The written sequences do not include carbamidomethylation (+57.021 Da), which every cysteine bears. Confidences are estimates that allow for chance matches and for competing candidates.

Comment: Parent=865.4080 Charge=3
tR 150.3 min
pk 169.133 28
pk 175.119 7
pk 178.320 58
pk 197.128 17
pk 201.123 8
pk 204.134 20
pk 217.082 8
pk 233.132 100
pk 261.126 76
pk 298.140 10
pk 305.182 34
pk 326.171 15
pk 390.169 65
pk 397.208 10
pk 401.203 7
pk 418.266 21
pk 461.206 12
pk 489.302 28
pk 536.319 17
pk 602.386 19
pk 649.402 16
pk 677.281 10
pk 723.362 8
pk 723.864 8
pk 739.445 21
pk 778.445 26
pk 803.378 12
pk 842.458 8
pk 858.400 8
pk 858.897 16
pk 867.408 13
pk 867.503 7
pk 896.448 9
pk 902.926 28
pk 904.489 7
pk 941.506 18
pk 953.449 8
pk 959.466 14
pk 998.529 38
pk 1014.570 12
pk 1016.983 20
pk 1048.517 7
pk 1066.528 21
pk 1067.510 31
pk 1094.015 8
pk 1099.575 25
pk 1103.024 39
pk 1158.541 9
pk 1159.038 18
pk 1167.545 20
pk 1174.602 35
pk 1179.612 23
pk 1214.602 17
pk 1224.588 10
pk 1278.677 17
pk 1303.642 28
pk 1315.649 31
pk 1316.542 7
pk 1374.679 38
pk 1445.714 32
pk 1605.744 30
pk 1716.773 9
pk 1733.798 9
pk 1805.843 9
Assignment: M(+15.99)LEATDLAQCAAECFQHLALTGK [secure, 99%]
Molecular formula: C109H176N30O37S3 | Error: +1.8 ppm | Explained intensity: 69% | Backbone bonds with an ion: 20 of 22 | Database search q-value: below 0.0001
Peak annotations:
197.13 b2-CH4SO
201.12 y4-NH3++
204.13 y2
217.08 internal TD
233.13 a2
261.13 b2
305.18 y3
326.17 b3-CH4SO
390.17 b3
397.21 b4-CH4SO
401.20 internal ATDL
418.27 y4
461.21 b4
489.30 y5
602.39 y6
677.28 b6
723.36 y13++
723.86 y13++ isotope
739.45 y7
803.38 y14++
858.40 y15-H2O++
858.90 y15-NH3++
867.41 y15++
867.50 y8
902.93 y16++
959.47 y17++
1014.57 y9
1016.98 y18++
1067.51 y19++
1094.02 y20-H2O++
1103.02 y20++
1158.54 y21-H2O++
1159.04 y21-NH3++
1167.55 y21++
1174.60 y10
1303.64 y11
1374.68 y12
1445.71 y13
1605.74 y14
1716.77 y15-NH3
1733.80 y15

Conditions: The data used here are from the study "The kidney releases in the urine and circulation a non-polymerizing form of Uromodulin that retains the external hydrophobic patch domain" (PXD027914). Sample details: organism: Homo sapiens; method: Orbitrap Fusion Lumos, trypsin digest, EThcD. Proteins were digested with trypsin. Ions fragmented via HCD.